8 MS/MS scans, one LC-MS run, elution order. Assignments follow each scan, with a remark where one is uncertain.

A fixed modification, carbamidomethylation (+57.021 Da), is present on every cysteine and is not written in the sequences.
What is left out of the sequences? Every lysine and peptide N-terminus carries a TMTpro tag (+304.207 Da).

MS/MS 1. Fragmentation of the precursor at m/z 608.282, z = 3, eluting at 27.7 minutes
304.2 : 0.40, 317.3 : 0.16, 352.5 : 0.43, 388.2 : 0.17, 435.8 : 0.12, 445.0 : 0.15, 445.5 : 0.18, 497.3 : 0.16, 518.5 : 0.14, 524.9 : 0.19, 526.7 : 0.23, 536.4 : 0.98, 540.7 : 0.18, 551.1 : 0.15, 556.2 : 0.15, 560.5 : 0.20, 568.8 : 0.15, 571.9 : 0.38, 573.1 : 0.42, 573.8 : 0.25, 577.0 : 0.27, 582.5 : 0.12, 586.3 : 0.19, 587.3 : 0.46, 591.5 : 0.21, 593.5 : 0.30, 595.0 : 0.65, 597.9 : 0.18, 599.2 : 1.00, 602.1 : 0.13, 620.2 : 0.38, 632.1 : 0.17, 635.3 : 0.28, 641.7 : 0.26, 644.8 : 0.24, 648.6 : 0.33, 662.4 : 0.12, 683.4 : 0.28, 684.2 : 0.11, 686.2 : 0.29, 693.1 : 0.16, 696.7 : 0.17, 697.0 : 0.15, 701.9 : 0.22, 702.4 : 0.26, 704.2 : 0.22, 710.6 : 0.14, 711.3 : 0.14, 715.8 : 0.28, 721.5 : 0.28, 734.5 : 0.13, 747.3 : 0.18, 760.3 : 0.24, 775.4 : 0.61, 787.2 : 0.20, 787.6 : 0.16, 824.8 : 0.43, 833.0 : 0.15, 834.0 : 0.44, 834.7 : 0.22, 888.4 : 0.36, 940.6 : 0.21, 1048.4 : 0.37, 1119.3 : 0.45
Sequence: ACPAACTCSHVER (confidence 0.99)
Formula: C66[13C]7H120N22[15N]2O24S3 | Monoisotopic mass: 1821.8245 Da | Explained intensity: 36% | From protein: Nyctalopin (Nyx, P83503) | Observed mass: 1821.824 Da | Order taken from the database: A1-C2, P3-A4, S9-V11
Annotation:
304.2,y2
445.0,y7++
524.9,y8++
536.4,b2
560.5,y9++
599.2,b8++
644.8,y11++
701.9,b10-H2O++
704.2,b4
760.3,b11++
775.4,b5
787.2,y6
824.8,b12++
888.4,y7
1048.4,y8
1119.3,y9

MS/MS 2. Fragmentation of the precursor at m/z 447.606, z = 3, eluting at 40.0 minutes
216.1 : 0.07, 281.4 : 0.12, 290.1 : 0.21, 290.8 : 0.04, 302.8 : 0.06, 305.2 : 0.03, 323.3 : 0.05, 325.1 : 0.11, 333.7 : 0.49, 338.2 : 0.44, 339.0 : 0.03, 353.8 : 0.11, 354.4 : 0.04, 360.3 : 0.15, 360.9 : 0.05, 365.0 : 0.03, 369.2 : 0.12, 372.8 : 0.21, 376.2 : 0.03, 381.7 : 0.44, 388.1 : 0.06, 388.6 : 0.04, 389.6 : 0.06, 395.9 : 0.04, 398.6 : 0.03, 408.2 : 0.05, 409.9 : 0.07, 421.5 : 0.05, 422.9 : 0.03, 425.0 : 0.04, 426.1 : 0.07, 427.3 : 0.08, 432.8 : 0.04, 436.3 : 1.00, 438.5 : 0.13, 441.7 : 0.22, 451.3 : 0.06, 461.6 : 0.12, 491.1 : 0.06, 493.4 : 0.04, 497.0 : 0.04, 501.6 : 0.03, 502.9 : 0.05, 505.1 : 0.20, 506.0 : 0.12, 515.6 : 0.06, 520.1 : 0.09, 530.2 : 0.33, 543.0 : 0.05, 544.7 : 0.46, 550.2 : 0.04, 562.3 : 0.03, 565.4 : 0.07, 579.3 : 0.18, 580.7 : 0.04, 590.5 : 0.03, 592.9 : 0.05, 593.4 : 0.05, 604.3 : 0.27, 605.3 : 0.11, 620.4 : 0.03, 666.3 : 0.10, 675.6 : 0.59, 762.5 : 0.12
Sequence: AEVASQK (confidence 0.99)
Formula: C46[13C]14H103N11[15N]4O18 | Monoisotopic mass: 1339.7957 Da | Explained intensity: 48% | From protein: Band 4.1-like protein 2 (Epb41l2, O70318) | Observed mass: 1339.796 Da | Order taken from the database: none
Annotation:
290.1,y2++
333.7,y3++
338.2,b4++
360.3,y4-H2O++
369.2,y4++
372.8,b5-H2O++
376.2,b1
381.7,b5++
441.7,prec-H2O+++
451.3,y1
505.1,b2
579.3,y2
604.3,b3
605.3,b3 isotope
666.3,y3
675.6,b4
762.5,b5

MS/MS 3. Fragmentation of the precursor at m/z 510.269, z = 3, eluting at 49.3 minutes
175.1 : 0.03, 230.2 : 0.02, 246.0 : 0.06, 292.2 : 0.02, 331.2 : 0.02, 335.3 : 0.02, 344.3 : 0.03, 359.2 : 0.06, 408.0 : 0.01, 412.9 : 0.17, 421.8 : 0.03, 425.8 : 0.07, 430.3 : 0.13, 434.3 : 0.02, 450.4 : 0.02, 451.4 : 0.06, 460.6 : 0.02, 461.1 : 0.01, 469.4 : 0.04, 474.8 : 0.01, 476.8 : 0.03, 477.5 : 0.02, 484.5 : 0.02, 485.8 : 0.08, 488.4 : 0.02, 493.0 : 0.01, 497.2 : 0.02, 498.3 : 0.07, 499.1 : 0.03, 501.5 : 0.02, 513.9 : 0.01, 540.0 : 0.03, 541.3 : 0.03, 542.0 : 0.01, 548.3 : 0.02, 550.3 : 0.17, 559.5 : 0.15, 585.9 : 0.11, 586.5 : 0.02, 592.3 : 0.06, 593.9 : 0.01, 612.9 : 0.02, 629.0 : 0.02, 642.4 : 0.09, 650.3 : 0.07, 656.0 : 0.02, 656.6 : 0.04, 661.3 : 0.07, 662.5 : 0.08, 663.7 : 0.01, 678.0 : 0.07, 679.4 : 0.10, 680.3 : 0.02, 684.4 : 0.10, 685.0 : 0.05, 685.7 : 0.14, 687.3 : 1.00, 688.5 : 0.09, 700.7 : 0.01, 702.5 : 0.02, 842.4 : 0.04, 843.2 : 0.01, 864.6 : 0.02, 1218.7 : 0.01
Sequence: ESASYQEALAR (confidence 0.99)
Formula: C59[13C]7H106N16[15N]2O23 | Monoisotopic mass: 1527.7854 Da | Explained intensity: 70% | From protein: Glial fibrillary acidic protein (Gfap, P03995) | Observed mass: 1527.785 Da | Order taken from the database: S2-A3
Annotation:
175.1,y1
246.0,y2
344.3,y6++
359.2,y3
412.9,b5-H2O++
421.8,b5++
425.8,y7++
430.3,y4
434.3,b1
469.4,y8++
476.8,b6-H2O++
485.8,b6++
548.3,y10++
550.3,b7++
559.5,y5
585.9,b8++
592.3,b3
642.4,b9++
661.3,b4-H2O
678.0,b10++
679.4,b4
680.3,b4 isotope
687.3,y6
688.5,y6 isotope
842.4,b5

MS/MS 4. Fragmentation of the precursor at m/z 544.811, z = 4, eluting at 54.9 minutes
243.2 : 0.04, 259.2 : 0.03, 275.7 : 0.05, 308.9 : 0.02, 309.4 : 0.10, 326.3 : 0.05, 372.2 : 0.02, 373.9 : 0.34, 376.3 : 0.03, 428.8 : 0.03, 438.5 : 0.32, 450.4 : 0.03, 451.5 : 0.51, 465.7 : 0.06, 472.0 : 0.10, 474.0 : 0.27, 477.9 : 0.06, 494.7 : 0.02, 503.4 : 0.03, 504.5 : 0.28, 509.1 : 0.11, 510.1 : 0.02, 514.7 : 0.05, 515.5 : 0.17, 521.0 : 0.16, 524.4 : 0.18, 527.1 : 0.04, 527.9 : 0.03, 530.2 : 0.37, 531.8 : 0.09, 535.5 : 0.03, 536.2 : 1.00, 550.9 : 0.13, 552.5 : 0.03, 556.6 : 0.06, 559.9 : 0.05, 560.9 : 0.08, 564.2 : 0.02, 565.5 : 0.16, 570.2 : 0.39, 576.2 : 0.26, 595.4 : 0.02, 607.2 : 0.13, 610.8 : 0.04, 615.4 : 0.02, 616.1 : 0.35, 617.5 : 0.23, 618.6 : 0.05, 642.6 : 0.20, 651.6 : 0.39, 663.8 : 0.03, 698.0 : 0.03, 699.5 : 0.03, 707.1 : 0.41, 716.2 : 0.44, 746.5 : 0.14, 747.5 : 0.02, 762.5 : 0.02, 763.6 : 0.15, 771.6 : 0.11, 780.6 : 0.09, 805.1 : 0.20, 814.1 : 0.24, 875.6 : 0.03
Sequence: AQLEEATAAHAQTVK (confidence 0.99)
Formula: C82[13C]14H160N22[15N]4O30 | Monoisotopic mass: 2175.2145 Da | Explained intensity: 49% | From protein: Rootletin (Crocc, Q8CJ40) | Observed mass: 2175.215 Da | Order taken from the database: A9-Q12
Annotation:
376.3,b1
451.5,y1
504.5,b2
521.0,y12+++ or y7-H2O++
524.4,b7++
530.2,y7++
565.5,y8++
607.2,y9-H2O++
616.1,y9++
617.5,b3
618.6,b3 isotope
642.6,y10-H2O++
651.6,y3
716.2,y11++
746.5,b4
747.5,b4 isotope
763.6,b12++
771.6,y12-H2O++
780.6,y12++
805.1,b13-H2O++
814.1,b13++
875.6,b5

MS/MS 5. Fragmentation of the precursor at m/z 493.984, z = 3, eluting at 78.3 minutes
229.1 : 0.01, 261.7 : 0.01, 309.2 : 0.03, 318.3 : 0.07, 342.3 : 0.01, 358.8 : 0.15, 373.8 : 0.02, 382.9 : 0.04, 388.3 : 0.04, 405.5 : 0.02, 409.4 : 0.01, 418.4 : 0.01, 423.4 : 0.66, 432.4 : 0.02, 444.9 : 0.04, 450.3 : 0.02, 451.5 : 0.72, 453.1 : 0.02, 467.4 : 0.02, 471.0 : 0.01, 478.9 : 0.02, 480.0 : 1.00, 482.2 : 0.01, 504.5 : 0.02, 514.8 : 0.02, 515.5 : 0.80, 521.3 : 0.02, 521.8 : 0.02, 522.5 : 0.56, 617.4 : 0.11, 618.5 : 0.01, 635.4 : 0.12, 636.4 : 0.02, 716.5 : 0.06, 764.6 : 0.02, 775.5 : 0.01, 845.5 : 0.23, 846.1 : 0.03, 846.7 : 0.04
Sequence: LAQVELAK (confidence 0.99)
Formula: C55[13C]14H120N12[15N]4O18 | Monoisotopic mass: 1478.9318 Da | Explained intensity: 91% | From protein: Grifin (Grifin, Q9D1U0) | Observed mass: 1478.930 Da | Order taken from the database: L1-Q3
Annotation:
318.3,y3++
358.8,b4++
382.9,y4++
423.4,b5++
432.4,y5++
451.5,y1
480.0,b6++
515.5,b7++
522.5,y2
617.4,b3
618.5,b3 isotope
635.4,y3
636.4,y3 isotope
716.5,b4
764.6,y4
845.5,b5

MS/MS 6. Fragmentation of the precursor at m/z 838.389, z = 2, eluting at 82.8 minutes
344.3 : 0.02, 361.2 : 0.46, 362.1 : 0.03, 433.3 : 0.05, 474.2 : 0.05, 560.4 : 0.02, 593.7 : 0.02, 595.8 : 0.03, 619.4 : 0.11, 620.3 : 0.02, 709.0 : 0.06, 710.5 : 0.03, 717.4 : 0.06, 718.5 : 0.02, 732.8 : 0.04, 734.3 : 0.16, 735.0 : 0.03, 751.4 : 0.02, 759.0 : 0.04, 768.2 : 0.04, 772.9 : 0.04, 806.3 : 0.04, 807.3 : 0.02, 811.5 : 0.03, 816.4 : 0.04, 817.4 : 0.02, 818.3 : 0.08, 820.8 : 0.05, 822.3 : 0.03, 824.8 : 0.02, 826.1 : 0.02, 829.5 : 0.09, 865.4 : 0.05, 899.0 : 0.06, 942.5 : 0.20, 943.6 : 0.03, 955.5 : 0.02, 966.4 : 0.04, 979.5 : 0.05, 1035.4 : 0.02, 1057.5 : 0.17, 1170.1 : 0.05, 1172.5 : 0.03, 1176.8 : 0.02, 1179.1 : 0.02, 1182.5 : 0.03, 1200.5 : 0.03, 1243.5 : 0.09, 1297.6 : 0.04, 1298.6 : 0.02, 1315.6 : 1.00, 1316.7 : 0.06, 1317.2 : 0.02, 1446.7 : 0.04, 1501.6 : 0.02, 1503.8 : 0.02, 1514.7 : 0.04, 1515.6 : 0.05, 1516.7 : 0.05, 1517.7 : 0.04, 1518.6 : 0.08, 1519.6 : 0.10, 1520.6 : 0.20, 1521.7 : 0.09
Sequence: QADDMTSFDWR (confidence 0.99)
Formula: C66[13C]7H107N17[15N]2O24S | Monoisotopic mass: 1674.7633 Da | Explained intensity: 62% | From protein: Retinal-specific phospholipid-transporting ATPase ABCA4 (Abca4, O35600) | Observed mass: 1674.763 Da | Order taken from the database: S7-F8
Annotation:
361.2,y2
362.1,y2 isotope
433.3,b1
619.4,b3
620.3,b3 isotope
710.5,y5
717.4,b4-NH3
718.5,b4-NH3 isotope
734.3,b4
811.5,y6
829.5,prec-H2O++
865.4,b5
942.5,y7
943.6,y7 isotope
966.4,b6
1057.5,y8
1172.5,y9
1182.5,b8-H2O
1200.5,b8
1243.5,y10
1297.6,b9-H2O
1315.6,b9
1316.7,b9 isotope
1501.6,b10

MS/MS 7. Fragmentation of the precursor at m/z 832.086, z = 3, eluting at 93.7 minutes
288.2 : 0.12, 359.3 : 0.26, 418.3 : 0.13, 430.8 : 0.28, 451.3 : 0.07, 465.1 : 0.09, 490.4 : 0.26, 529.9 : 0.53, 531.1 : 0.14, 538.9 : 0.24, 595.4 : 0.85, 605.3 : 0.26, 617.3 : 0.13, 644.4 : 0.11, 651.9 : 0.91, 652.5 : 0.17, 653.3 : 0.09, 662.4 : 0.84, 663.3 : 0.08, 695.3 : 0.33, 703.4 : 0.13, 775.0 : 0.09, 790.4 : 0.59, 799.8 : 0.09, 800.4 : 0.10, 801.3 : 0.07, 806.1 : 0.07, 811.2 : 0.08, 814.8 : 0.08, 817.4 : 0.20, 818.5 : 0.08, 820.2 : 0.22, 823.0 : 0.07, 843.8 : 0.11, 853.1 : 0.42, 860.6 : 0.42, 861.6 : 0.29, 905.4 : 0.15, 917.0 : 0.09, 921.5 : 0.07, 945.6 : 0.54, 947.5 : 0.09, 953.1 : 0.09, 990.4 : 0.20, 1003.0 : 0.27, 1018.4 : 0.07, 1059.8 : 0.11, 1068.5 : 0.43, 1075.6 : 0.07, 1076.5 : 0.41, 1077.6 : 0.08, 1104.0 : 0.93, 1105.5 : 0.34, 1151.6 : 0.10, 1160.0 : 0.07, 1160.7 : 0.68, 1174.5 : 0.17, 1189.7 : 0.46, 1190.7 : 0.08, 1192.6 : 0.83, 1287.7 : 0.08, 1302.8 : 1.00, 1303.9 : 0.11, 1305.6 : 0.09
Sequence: IAQNESELISDEAQGDMALR (confidence 0.99)
Formula: C97[13C]7H173N27[15N]2O39S | Monoisotopic mass: 2493.2342 Da | Explained intensity: 79% | From protein: Unconventional myosin-VI (Myo6, Q64331) | Observed mass: 2493.236 Da | Order taken from the database: A2-Q3, N4-E5
Annotation:
288.2,y2
359.3,y3
418.3,b1
490.4,y4
538.9,b7++
595.4,b8++
605.3,y5
617.3,b3
644.4,y6-H2O or y12-H2O++
651.9,b9++
662.4,y6
663.3,y6 isotope
695.3,b10++
790.4,y7
817.4,b12++
853.1,b13++
860.6,b5
917.0,b14++
945.6,b15++
947.5,b6
990.4,y9
1003.0,b16++
1059.8,b17-H2O++
1068.5,b17++
1076.5,b7
1077.6,b7 isotope
1104.0,b18++
1105.5,y10
1151.6,b19-H2O++
1160.7,b19++
1189.7,b8
1190.7,b8 isotope
1192.6,y11
1287.7,y12-H2O
1302.8,b9
1303.9,b9 isotope
1305.6,y12

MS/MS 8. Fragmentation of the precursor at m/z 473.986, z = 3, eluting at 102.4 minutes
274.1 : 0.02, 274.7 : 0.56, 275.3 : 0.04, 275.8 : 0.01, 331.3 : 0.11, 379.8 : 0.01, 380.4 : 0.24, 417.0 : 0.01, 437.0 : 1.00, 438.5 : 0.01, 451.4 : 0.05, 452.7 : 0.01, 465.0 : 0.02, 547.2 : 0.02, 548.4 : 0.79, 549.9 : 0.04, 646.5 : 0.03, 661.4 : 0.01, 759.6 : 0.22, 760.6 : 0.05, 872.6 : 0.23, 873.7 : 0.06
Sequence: VELLLPK (confidence 0.75)
Observed mass: 1418.936 Da
Annotation:
274.7,y2++
331.3,y3++
380.4,b4++
437.0,b5++
451.4,y1
548.4,y2
646.5,b3
759.6,b4
760.6,b4 isotope
872.6,b5
873.7,b5 isotope

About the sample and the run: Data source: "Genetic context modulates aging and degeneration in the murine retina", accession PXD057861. The sample material stems from Mus musculus. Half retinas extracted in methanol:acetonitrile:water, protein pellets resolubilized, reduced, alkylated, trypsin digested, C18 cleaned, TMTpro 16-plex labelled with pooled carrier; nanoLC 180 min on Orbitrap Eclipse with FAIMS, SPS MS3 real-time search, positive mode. Experimental condition: material: retina; mixed conditions: nine mouse strains at 4, 12 and 18 months, both sexes, plus pooled carrier channel. The digestion used trypsin. MS/MS on Orbitrap Eclipse, fragmentation by CID. Expect fragment mass errors of up to 0.5 m/z.